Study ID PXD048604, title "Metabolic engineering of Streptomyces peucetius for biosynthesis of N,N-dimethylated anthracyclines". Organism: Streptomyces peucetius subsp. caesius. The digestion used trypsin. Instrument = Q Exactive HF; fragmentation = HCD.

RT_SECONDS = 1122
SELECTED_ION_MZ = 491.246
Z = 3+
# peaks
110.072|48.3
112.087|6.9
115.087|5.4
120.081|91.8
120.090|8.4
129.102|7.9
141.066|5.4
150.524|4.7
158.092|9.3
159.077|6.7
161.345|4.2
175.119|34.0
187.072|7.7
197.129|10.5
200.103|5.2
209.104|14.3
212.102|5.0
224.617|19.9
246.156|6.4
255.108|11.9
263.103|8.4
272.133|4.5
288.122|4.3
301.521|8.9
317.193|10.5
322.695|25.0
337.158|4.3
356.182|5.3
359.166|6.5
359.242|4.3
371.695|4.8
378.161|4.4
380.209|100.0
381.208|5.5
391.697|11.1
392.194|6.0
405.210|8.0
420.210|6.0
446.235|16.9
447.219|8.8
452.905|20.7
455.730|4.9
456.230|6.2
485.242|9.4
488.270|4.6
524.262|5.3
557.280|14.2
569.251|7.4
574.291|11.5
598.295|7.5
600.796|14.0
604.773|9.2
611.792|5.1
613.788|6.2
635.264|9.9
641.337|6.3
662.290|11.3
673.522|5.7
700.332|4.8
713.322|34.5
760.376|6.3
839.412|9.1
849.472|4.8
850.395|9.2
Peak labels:
  380.209 y6²⁺
  713.322 b7
  175.119 y1
  322.695 y5²⁺
  452.905 y12³⁺
  557.280 y10²⁺
  600.796 y11²⁺
  255.108 b2-NH3
  485.242 p-H2O³⁺
  158.092 y1-NH3
  598.295 b6
  112.087 imm(R-NH3)
  359.166 b3
  246.156 y2
  613.788 b11²⁺
  371.695 y6-NH3²⁺
  272.133 b2
  359.242 y3
Putative peptide: DRSPAADDREIAR
Reliability: confident
Close rivals: none in contention
Modifications: none
Theoretical neutral mass: 1470.7175 Da
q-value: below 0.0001
Observed mass: 1470.716 Da